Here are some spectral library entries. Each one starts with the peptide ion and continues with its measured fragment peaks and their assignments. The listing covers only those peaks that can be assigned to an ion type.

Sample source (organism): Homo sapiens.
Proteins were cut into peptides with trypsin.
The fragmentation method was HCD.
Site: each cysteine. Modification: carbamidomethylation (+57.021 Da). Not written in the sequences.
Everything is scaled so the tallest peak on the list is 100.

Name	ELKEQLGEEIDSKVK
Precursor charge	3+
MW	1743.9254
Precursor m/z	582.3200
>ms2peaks
101.071:8 imm(Q)
102.055:26 a1
129.102:100 y1-H2O
130.086:16 y1-NH3
147.113:22 y1
215.139:21 a2
225.123:6 b2-H2O
246.181:8 y2
313.150:8 int(DSK-H2O)
331.162:7 int(DSK)
400.728:5 y7-H2O++
401.216:6 y7-NH3++
430.232:10 int(DSKV)
461.306:19 y4
464.249:13 b8++
482.262:14 b4-H2O
499.285:10 int(LKEQ)
500.280:7 b4
576.336:28 y5
610.319:17 b5-H2O
628.326:7 b5
689.416:14 y6
818.458:13 y7
1004.528:9 y9
Confidence: 90%

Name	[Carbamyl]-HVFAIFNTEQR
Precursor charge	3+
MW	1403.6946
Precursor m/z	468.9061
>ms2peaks
181.072:28 b1
216.097:4 int(NT)
247.143:3 int(VF)
252.144:4 a2
262.118:8 int(FN)
280.139:38 b2
286.150:5 y2-NH3
303.177:34 y2
315.153:4 y5-H2O++
315.647:5 y5-NH3++
389.182:5 y6-NH3++
399.212:2 a3
414.210:5 y3-H2O
427.207:42 b3
432.220:25 y3
498.241:100 b4
515.258:5 y4-H2O
533.266:37 y4
543.252:4 b9-NH3++
583.332:4 a5
611.328:24 b5
629.299:21 y5-H2O
630.284:35 y5-NH3
647.309:59 y5
776.366:10 y6-H2O
777.353:27 y6-NH3
794.377:21 y6
Confidence: 99%

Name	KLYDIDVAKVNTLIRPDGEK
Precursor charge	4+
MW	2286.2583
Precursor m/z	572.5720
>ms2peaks
102.055:8 imm(E)
129.102:100 y1-H2O
130.086:15 y1-NH3
136.076:30 imm(Y)
143.118:6 int(VA-CO)
147.113:32 y1
171.113:7 int(VA)
187.144:14 int(TL-CO)
201.123:11 int(DI-CO)
215.140:7 int(TL)
229.118:4 int(DI)
242.187:4 b2
279.096:4 int(YD)
333.176:7 y3
457.263:7 y12+++
480.946:4 y13+++
513.964:21 y14+++
552.305:4 y15+++
563.289:5 y10-NH3++
564.324:5 b10-H2O++
568.315:52 precursor-NH3++++
568.568:21 precursor-NH3++++ isotope
589.998:5 y16+++
621.345:24 y11++
628.339:4 y17+++
682.702:35 y18+++
685.393:18 y12++
701.360:5 y6
714.394:7 b19+++
720.391:28 y19+++
720.909:17 y13++
748.383:18 b6
814.438:4 y7
827.958:14 y15++
942.019:24 y17++
1023.529:5 y18++
Confidence: 99%